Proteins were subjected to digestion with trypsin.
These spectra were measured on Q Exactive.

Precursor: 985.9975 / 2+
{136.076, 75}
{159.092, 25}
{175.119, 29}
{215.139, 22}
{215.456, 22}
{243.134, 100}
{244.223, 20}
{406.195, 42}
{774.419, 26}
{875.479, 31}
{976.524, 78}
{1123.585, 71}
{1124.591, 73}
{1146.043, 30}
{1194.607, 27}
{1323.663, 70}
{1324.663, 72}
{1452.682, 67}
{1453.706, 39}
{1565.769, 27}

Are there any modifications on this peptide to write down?
No, none.

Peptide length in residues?
16 amino acid residues.

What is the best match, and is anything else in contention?
- LEYLEEAFTTSNWIVR - confident, 99%

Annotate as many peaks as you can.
[(136.076, "immonium Y"), (159.092, "immonium W"), (175.119, "y1+"), (215.139, "a2+"), (243.134, "b2+"), (406.195, "b3+"), (774.419, "y6+"), (875.479, "y7+"), (976.524, "y8+"), (1123.585, "y9+"), (1124.591, "y9+ iso1"), (1194.607, "y10+"), (1323.663, "y11+"), (1324.663, "y11+ iso1"), (1565.769, "y13+")]

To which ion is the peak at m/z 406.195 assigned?
Peak m/z 406.195 -> b3+: the first 3 residues (LEY), charge 1+.

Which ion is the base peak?
Identity of m/z 243.134: b2+ - the first 2 residues (LE), charge 1+.

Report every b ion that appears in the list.
b2 and b3.

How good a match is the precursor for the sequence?
The calculated value is m/z 985.9965, and the resulting error is +1.0 ppm.